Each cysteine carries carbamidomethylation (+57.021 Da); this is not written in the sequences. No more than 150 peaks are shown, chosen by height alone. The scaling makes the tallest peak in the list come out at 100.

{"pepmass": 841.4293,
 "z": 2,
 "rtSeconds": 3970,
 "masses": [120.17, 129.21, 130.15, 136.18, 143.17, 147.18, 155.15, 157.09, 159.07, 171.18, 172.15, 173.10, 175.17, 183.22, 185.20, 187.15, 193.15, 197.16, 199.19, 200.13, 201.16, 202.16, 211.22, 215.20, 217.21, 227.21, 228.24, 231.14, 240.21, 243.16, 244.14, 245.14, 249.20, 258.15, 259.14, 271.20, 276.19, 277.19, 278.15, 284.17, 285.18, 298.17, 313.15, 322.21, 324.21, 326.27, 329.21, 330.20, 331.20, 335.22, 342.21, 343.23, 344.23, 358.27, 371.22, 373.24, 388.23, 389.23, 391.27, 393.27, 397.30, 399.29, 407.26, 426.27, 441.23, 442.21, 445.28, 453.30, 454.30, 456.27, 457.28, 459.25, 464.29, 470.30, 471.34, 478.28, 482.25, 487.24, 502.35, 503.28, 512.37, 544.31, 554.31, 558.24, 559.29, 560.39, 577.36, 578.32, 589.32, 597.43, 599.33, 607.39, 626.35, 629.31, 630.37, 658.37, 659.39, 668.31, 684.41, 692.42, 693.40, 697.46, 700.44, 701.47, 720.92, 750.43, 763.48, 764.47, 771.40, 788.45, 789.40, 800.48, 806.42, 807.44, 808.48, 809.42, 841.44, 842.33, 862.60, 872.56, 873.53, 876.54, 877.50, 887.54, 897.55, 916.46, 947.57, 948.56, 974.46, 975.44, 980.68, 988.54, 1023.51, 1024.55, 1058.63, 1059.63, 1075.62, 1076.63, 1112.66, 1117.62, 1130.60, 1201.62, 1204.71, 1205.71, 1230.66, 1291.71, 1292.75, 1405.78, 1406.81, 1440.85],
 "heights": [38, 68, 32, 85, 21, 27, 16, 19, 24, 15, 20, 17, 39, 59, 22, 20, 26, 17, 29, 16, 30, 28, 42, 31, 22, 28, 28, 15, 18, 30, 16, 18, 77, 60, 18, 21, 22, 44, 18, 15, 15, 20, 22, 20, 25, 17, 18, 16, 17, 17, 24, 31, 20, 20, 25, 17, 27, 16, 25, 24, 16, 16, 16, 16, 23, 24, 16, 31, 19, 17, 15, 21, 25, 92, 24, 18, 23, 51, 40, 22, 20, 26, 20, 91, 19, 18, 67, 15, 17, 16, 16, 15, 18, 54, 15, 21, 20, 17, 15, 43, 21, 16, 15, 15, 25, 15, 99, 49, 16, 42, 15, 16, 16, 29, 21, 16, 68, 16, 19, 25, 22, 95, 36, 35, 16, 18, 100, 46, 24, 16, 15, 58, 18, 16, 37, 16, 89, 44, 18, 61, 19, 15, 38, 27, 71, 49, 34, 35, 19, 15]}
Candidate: YLNSEQALADLAAFR - 99%
Modifications: none | Molecular formula: C75H116N20O24 | Monoisotopic mass: 1680.8471 Da | Error: -1.8 ppm | Bonds covered: 13 of 14 | Species: Exaiptasia diaphana | Observed mass: 1680.844 Da
Marked peaks: 175.17 y1, 322.21 y2, 393.27 y3, 464.29 y4, 577.36 y5, 692.42 y6, 763.48 y7, 876.54 y8, 947.57 y9, 1075.62 y10, 1204.71 y11, 1291.71 y12, 1405.78 y13, 277.19 b2, 391.27 b3, 478.28 b4, 607.39 b5, 806.42 b7, 373.24 b3-H2O, 589.32 b5-H2O, 1201.62 b11-NH3, 249.20 a2, 120.17 F immonium, 578.32 y5 M+1, 693.40 y6 M+1, 764.47 y7 M+1, 877.50 y8 M+1, 948.56 y9 M+1, 1076.63 y10 M+1, 1205.71 y11 M+1, 1292.75 y12 M+1, 1406.81 y13 M+1

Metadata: Origin (species): Exaiptasia diaphana. Protease: trypsin. Instrument: Orbitrap Fusion Lumos, HCD. Fragment m/z values are accurate only to about 0.5.